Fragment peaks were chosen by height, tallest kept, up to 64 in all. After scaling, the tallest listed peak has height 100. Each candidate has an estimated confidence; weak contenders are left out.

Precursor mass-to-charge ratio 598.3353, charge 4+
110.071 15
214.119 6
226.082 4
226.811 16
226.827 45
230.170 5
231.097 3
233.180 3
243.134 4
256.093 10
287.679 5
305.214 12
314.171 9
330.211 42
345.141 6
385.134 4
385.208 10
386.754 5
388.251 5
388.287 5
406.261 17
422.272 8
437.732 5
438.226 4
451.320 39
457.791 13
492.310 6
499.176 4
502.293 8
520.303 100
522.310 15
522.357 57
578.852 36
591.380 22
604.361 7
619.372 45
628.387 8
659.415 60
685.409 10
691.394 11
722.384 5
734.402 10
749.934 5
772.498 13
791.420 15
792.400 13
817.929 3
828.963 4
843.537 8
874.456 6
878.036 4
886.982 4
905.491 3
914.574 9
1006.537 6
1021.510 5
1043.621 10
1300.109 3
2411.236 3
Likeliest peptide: [+304.2071]-TNVN[+0.9840]GTENVLEAAIHAK[+304.2071]
Chance of being right: 99%
PTMs: a TMTpro tag on the N-terminus, deamidation on N4 and a TMTpro tag on K17
Formula: C91[13C]14H174N24[15N]4O34
Mass error: +0.9 ppm
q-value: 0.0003
Protein match: UDP-glucose 4-epimerase (capE, Q6MME2)
Protein positions: 102-118
Order not shown by the fragments: none
What each peak is:
110.07	imm H
214.12	int. NV
231.10	int. TE
243.13	int. LE
305.21	cleaved tag
314.17	int. LEA
330.21	y3 2+
345.14	int. TEN
385.21	int. LEAA
386.75	y4 2+
406.26	b1
422.27	y5 2+
451.32	y1
457.79	y6 2+
492.31	a2
502.29	b2-H2O
520.30	b2
522.31	y7 2+
522.36	y2
578.85	y8 2+
591.38	a3
619.37	b3
628.39	y9 2+
659.42	y3
685.41	y10 2+
734.40	b4
749.93	y11 2+
772.50	y4
791.42	b5
828.96	y13 2+
843.54	y5
874.46	b6-H2O
914.57	y6
1021.51	b7
1043.62	y7

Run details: Proteins were digested with trypsin. The mass spectrometer used for acquisition was Orbitrap Fusion Lumos.